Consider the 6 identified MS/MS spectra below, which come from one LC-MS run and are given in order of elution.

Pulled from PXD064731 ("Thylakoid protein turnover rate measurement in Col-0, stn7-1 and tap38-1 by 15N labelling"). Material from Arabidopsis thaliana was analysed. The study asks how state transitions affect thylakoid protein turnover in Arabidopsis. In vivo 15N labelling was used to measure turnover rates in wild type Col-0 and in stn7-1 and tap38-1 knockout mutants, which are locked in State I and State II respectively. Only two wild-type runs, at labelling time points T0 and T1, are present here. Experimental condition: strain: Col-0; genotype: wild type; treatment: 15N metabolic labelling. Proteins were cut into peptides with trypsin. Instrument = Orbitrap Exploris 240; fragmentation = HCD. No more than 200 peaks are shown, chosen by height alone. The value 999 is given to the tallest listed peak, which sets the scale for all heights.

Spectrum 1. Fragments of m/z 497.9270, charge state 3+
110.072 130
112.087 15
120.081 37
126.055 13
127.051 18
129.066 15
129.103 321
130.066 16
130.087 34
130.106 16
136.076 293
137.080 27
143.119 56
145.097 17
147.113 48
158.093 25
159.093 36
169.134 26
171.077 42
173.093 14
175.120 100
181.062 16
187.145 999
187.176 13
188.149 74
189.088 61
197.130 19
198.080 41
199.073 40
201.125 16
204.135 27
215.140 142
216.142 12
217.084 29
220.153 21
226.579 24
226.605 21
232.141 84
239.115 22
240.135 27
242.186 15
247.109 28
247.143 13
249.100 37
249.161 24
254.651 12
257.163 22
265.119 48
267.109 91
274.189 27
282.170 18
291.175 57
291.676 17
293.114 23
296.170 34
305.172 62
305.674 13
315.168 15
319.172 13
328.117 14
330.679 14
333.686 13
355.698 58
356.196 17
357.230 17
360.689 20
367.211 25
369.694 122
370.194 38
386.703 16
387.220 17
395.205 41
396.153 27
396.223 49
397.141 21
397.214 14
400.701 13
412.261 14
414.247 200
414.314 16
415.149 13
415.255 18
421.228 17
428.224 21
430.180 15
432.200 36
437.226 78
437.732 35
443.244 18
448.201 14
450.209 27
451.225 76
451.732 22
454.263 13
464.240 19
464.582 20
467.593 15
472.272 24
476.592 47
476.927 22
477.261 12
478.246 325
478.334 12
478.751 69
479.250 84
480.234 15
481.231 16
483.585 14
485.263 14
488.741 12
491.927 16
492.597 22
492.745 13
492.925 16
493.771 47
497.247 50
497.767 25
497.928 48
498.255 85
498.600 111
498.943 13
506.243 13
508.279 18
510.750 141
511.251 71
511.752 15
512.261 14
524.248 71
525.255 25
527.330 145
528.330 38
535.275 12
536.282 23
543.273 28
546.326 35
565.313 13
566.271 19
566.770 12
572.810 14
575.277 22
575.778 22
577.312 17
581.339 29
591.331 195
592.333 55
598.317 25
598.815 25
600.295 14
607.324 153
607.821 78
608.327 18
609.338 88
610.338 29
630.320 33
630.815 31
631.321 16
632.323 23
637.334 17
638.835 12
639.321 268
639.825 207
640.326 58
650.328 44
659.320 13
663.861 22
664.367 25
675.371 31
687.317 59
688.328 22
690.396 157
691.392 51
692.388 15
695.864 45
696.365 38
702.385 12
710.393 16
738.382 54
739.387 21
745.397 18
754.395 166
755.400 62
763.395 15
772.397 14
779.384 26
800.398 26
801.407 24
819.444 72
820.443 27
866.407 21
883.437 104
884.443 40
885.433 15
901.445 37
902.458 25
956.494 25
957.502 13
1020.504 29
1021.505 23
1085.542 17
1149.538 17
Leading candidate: TLKEHEYIGM(ox)VR
Estimated probability: 99%
Formula: C65H106N18O20S
Error: +2.7 ppm
Cleavages seen: 11 of 11
Taxon: Arabidopsis thaliana
Neutral mass: 1490.759 Da
Peak identities:
- 110.072: imm. H
- 112.087: imm. R-NH3
- 136.076: imm. Y
- 137.080: imm. Y M+1
- 158.093: y1-NH3
- 175.120: y1
- 187.145: a2
- 188.149: a2 M+1
- 197.130: b2-H2O
- 215.140: b2
- 216.142: b2 M+1
- 239.115: EH-CO internal
- 242.186: LK internal
- 249.100: EH-H2O internal
- 257.163: y2-NH3
- 265.119: EY-CO internal
- 267.109: EH internal
- 274.189: y2
- 293.114: EY internal
- 296.170: y5(2+)
- 305.172: b5(2+)
- 305.674: b5(2+) M+1
- 360.689: b6-H2O(2+)
- 369.694: b6(2+)
- 370.194: b6(2+) M+1
- 395.205: KEH internal
- 396.153: EHE internal
- 414.247: y4-CH4SO
- 421.228: y3
- 451.225: b7(2+)
- 454.263: b4-H2O
- 476.592: p-CH4SO(3+)
- 476.927: p-CH4SO(3+) M+1
- 477.261: p-CH4SO(3+) M+2
- 478.246: y4
- 478.751: y8-CH4SO(2+)
- 479.250: y4 M+1
- 491.927: p-H2O(3+)
- 497.928: p(3+)
- 510.750: y8(2+)
- 511.251: y8(2+) M+1
- 511.752: y8(2+) M+2
- 524.248: KEHE internal
- 525.255: KEHE internal M+1
- 527.330: y5-CH4SO
- 528.330: y5-CH4SO M+1
- 536.282: b9(2+)
- 543.273: y9-CH4SO(2+)
- 566.271: y9-H2O(2+)
- 566.770: y9-H2O(2+) M+1
- 575.277: y9(2+)
- 575.778: y9(2+) M+1
- 581.339: a5
- 591.331: y5
- 592.333: y5 M+1
- 607.324: y10-CH4SO(2+)
- 607.821: y10-CH4SO(2+) M+1
- 608.327: y10-CH4SO(2+) M+2
- 609.338: b5
- 610.338: b5 M+1
- 630.320: y10-H2O(2+)
- 639.321: y10(2+)
- 639.825: y10(2+) M+1
- 640.326: y10(2+) M+2
- 650.328: b11-H2O(2+)
- 663.861: y11-CH4SO(2+)
- 664.367: y11-CH4SO(2+) M+1
- 690.396: y6-CH4SO
- 695.864: y11(2+)
- 696.365: y11(2+) M+1
- 738.382: b6
- 739.387: b6 M+1
- 754.395: y6
- 755.400: y6 M+1
- 866.407: y7-NH3
- 883.437: y7
- 884.443: y7 M+1
- 901.445: b7
- 956.494: y8-CH4SO
- 957.502: y8-CH4SO M+1
- 1020.504: y8
- 1021.505: y8 M+1
- 1085.542: y9-CH4SO
- 1149.538: y9
Further peaks fit a co-eluting peptide: YRKEELETLQGK [z=3] - y1 147.113, y2 204.135, y5 546.326, b4 577.312, y6 675.371, b6 819.444

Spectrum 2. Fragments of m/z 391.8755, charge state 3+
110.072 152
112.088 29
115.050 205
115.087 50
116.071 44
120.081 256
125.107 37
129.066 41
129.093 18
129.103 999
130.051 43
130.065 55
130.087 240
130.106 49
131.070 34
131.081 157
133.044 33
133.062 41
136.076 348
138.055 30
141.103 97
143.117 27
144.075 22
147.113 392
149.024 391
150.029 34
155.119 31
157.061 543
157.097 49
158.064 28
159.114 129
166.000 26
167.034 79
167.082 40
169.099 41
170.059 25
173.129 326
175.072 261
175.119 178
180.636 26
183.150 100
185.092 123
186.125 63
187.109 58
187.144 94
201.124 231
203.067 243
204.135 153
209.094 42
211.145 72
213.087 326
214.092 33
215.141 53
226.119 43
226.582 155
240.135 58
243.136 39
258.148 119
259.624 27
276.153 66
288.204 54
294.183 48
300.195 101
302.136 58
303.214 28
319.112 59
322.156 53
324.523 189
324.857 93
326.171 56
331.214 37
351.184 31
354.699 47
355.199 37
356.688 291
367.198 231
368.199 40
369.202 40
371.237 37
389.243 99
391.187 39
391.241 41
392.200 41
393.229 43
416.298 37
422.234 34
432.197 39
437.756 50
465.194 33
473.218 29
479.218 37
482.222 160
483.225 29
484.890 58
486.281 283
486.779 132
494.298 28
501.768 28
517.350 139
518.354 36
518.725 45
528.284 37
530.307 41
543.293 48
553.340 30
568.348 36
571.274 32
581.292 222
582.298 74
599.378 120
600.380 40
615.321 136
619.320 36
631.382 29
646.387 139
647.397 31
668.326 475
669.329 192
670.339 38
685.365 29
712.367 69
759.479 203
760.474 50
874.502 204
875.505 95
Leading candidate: SDPDLETLRK
Estimated probability: 99%
Formula: C49H84N14O19
Error: +0.8 ppm
Cleavages seen: 8 of 9
Neutral mass: 1172.605 Da
Peak identities:
- 112.088: imm. R-NH3
- 129.103: y1-H2O
- 130.087: y1-NH3
- 147.113: y1
- 175.072: a2
- 203.067: b2
- 303.214: y2
- 324.523: y8(3+)
- 324.857: y8(3+) M+1
- 371.237: y6-H2O(2+)
- 416.298: y3
- 437.756: y7(2+)
- 486.281: y8(2+)
- 486.779: y8(2+) M+1
- 517.350: y4
- 518.354: y4 M+1
- 646.387: y5
- 759.479: y6
- 874.502: y7
- 875.505: y7 M+1

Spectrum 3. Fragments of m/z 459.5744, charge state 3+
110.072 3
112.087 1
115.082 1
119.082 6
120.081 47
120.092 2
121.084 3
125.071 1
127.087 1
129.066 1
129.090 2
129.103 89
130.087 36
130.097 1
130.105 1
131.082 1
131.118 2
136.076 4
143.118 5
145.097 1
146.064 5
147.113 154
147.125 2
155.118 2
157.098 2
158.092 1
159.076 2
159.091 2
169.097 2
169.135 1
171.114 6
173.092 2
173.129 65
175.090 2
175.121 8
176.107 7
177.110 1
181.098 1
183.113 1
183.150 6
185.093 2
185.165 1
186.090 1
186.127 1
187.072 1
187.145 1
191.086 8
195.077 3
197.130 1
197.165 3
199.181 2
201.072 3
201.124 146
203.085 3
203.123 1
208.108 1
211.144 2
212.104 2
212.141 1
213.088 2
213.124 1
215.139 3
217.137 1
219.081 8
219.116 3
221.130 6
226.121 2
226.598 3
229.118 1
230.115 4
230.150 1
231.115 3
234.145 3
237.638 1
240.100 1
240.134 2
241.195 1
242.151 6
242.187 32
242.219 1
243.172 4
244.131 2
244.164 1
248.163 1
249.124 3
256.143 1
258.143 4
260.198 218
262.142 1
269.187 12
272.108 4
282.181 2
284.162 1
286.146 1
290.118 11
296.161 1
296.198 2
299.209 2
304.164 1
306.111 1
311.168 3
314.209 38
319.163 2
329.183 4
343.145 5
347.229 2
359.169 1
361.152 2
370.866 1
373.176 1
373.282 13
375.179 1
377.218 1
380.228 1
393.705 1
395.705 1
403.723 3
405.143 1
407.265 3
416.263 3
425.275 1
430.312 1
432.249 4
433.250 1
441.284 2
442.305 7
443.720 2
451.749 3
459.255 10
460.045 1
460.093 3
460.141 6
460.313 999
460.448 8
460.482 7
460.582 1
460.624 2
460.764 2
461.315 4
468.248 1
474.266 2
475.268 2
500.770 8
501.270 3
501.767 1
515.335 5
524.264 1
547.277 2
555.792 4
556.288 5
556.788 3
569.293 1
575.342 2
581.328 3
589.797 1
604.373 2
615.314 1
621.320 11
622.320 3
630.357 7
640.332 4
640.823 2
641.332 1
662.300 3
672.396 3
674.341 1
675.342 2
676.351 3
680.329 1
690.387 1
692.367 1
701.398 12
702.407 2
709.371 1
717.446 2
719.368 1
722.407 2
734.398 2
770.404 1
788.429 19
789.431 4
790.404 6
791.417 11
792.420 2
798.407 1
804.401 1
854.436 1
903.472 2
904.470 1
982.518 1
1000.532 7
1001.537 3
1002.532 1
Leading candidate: FTQPIKDDIGDK
Estimated probability: 99%
Formula: C61H97N15O21
Error: +2.2 ppm
Cleavages seen: 10 of 11
Neutral mass: 1375.701 Da
Peak identities:
- 120.081: imm. F
- 121.084: imm. F M+1
- 129.103: y1-H2O
- 130.087: y1-NH3
- 130.105: y1-H2O M+1
- 147.113: y1
- 221.130: a2
- 231.115: b2-H2O
- 244.131: y2-H2O
- 249.124: b2
- 262.142: y2
- 319.163: y3
- 359.169: b3-H2O
- 395.705: y7(2+)
- 432.249: y4
- 433.250: y4 M+1
- 500.770: y9(2+)
- 501.270: y9(2+) M+1
- 547.277: y5
- 555.792: y10-H2O(2+)
- 556.288: y10-NH3(2+)
- 556.788: y10-NH3(2+) M+1
- 569.293: PIKDD internal
- 662.300: y6
- 903.472: y8
- 904.470: y8 M+1
- 982.518: y9-H2O
- 1000.532: y9
- 1001.537: y9 M+1
- 1002.532: y9 M+2

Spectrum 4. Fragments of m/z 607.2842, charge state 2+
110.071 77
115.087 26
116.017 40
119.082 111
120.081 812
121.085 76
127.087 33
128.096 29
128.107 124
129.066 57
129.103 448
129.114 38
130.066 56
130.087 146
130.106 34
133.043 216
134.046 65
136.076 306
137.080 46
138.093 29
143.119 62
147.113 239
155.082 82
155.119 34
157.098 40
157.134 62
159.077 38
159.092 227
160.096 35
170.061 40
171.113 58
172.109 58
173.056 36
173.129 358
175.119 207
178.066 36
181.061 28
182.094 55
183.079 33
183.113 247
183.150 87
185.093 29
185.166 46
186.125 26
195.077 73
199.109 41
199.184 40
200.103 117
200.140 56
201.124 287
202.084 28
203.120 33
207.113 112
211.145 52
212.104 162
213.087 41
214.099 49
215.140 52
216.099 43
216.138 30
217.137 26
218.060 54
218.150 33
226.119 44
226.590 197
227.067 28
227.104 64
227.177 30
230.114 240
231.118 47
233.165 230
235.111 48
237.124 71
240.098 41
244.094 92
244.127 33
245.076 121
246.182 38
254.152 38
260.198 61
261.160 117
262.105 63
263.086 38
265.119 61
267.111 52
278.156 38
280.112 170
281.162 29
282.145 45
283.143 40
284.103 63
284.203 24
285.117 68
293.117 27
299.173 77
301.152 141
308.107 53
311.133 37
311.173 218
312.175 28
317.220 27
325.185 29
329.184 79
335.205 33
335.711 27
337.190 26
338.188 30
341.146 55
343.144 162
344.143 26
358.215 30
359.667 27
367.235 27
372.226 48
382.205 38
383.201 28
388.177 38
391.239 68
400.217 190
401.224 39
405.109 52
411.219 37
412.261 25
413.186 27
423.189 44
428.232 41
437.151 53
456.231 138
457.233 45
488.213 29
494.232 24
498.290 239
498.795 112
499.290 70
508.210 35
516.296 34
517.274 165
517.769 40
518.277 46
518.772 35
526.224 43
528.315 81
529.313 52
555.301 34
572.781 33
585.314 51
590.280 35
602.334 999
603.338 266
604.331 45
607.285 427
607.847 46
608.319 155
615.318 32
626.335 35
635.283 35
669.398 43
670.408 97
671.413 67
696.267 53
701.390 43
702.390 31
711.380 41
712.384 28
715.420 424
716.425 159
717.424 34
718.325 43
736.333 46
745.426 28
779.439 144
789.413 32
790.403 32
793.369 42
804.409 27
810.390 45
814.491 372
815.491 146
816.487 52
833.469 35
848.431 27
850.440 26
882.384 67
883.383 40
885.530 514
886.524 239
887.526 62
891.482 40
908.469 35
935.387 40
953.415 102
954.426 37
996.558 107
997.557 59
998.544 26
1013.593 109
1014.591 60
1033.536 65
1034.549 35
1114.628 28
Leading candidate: FLASVGMDDMK
Estimated probability: 90%
Formula: C52H84N12O17S2
Error: +1.6 ppm
Cleavages seen: 6 of 10
Taxon: Arabidopsis thaliana
Neutral mass: 1212.554 Da
Peak identities:
- 120.081: imm. F
- 121.085: imm. F M+1
- 129.103: y1-H2O
- 130.087: y1-NH3
- 147.113: y1
- 233.165: a2
- 261.160: b2
- 278.156: y2
- 508.210: y4
- 607.285: p(2+)
- 696.267: y6
- 882.384: y8
- 883.383: y8 M+1
- 935.387: y9-H2O
- 953.415: y9
- 954.426: y9 M+1
Further peaks fit a co-eluting peptide: VTQAVLPNMLK [z=2] - b2 201.124, y2 260.198, b3 329.184, y3 391.239, b5 499.290, y5 602.334, y6 715.420, y7 814.491, y8 885.530, y10 1114.628

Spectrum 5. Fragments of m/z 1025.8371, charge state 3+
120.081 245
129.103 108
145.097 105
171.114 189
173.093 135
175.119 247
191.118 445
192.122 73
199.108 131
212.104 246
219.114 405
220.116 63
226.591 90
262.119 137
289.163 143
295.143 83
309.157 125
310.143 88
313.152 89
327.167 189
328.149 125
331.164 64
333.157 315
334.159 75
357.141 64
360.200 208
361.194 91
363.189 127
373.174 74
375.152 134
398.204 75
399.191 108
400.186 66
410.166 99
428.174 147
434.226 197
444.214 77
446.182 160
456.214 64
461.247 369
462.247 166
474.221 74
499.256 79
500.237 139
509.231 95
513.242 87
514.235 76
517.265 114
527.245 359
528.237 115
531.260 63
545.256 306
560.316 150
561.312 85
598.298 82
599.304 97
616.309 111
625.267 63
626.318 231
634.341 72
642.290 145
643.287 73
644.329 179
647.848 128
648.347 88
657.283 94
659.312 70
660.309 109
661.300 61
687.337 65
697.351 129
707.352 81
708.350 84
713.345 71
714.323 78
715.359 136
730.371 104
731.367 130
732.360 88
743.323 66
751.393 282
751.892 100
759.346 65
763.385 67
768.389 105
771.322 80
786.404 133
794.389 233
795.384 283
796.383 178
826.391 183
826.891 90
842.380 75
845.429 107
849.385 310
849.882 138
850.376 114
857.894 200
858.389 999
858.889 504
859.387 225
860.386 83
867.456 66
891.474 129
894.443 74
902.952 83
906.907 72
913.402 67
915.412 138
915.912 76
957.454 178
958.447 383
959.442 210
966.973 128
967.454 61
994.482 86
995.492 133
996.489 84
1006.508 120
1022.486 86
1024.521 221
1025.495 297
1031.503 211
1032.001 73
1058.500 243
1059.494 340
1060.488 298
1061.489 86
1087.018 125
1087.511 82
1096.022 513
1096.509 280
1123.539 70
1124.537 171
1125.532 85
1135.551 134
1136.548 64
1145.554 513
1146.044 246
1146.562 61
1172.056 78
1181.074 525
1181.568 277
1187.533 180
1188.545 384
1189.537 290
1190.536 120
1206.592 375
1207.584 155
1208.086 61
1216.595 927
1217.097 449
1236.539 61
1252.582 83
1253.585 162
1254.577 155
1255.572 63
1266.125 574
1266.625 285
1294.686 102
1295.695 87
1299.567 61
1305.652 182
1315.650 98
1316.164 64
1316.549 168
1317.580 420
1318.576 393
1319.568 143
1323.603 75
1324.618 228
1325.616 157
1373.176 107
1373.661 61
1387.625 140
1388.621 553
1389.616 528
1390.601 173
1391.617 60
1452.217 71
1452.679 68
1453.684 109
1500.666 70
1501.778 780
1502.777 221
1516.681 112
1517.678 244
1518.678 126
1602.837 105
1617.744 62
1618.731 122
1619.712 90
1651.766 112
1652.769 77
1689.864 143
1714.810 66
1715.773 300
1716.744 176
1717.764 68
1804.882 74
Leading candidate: ATGTDVVAAVEEQDSTPVVAEDKETVASEK
Estimated probability: 99%
Formula: C128H211N33O54
Error: +3.8 ppm
Cleavages seen: 23 of 29
Neutral mass: 3074.489 Da
Peak identities:
- 129.103: y1-H2O
- 145.097: a2
- 171.114: VA internal
- 173.093: b2
- 199.108: TP internal
- 212.104: b3-H2O
- 309.157: y6-NH3(2+)
- 313.152: b4-H2O
- 331.164: b4
- 363.189: y3
- 373.174: EDK internal
- 375.152: TGTD internal
- 428.174: b5-H2O
- 434.226: y4
- 444.214: AEDK internal
- 474.221: DKET internal
- 517.265: a6
- 527.245: b6-H2O
- 545.256: b6
- 626.318: b7-H2O
- 634.341: y6
- 644.329: b7
- 697.351: b8-H2O
- 715.359: b8
- 751.393: y14(2+)
- 751.892: y14(2+) M+1
- 763.385: y7
- 768.389: b9-H2O
- 786.404: b9
- 845.429: y16(2+)
- 867.456: b10-H2O
- 891.474: y8
- 894.443: y17-NH3(2+)
- 902.952: y17(2+)
- 966.973: y18(2+)
- 1006.508: y9
- 1022.486: y19-H2O(2+)
- 1031.503: y19(2+)
- 1032.001: y19(2+) M+1
- 1087.018: y20-H2O(2+)
- 1087.511: y20-H2O(2+) M+1
- 1096.022: y20(2+)
- 1135.551: y10
- 1136.548: y10 M+1
- 1145.554: y21(2+)
- 1172.056: y22-H2O(2+)
- 1181.074: y22(2+)
- 1181.568: y22(2+) M+1
- 1206.592: y11
- 1216.595: y23(2+)
- 1217.097: y23(2+) M+1
- 1266.125: y24(2+)
- 1266.625: y24(2+) M+1
- 1305.652: y12
- 1315.650: y25(2+)
- 1373.176: y26(2+)
- 1452.217: y28(2+)
- 1501.778: y14
- 1502.777: y14 M+1
- 1602.837: y15
- 1689.864: y16
- 1804.882: y17

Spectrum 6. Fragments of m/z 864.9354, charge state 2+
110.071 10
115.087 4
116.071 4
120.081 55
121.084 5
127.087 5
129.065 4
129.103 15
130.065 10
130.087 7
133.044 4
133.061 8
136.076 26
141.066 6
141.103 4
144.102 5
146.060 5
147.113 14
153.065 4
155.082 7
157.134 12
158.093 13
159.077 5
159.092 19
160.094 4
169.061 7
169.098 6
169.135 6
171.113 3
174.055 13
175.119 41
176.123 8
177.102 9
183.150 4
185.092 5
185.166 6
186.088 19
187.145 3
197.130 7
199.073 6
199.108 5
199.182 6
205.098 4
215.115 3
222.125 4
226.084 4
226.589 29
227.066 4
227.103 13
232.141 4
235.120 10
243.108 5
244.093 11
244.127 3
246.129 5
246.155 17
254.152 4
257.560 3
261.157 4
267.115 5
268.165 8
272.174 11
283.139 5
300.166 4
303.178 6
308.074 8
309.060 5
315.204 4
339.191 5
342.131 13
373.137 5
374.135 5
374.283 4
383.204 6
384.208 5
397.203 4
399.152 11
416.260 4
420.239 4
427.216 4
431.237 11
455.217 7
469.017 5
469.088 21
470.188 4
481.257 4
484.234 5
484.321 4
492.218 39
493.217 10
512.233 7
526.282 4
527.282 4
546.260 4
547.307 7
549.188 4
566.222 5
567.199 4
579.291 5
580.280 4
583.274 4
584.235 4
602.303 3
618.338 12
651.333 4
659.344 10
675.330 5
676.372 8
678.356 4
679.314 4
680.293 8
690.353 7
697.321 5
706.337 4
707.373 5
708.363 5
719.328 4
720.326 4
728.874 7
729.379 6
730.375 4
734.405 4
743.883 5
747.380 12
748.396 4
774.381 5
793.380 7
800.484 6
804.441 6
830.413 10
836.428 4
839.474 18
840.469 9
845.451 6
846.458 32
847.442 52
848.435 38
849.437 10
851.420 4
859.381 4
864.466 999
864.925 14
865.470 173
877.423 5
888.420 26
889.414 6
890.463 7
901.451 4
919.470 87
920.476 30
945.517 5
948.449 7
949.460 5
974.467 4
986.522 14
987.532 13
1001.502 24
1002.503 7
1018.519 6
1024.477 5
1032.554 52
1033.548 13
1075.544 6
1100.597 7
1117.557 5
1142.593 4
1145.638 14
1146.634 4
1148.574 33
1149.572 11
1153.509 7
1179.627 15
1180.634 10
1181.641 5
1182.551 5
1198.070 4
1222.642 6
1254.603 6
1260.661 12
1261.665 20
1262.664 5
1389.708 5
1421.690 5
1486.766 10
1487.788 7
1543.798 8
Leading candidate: NAGPEDLIATEAMLQR
Estimated probability: 99%
Formula: C72H121N21O26S
Error: +2.9 ppm
Cleavages seen: 14 of 15
Neutral mass: 1727.856 Da
Peak identities:
- 158.093: a2
- 169.061: b2-NH3
- 175.119: y1
- 176.123: y1 M+1
- 186.088: b2
- 215.115: a3
- 226.084: b3-NH3
- 243.108: b3
- 303.178: y2
- 342.131: PED internal
- 399.152: GPED internal
- 416.260: y3
- 455.217: PEDL internal
- 547.307: y4
- 566.222: b6-H2O
- 567.199: b6-NH3
- 584.235: b6
- 618.338: y5
- 679.314: b7-H2O
- 680.293: b7-NH3
- 697.321: b7
- 743.883: y13(2+)
- 747.380: y6
- 793.380: b8-NH3
- 830.413: y7-H2O
- 848.435: y7
- 849.437: y7 M+1
- 901.451: y8-H2O
- 919.470: y8
- 920.476: y8 M+1
- 1032.554: y9
- 1033.548: y9 M+1
- 1145.638: y10
- 1146.634: y10 M+1
- 1182.551: b12
- 1260.661: y11
- 1389.708: y12
- 1486.766: y13
- 1543.798: y14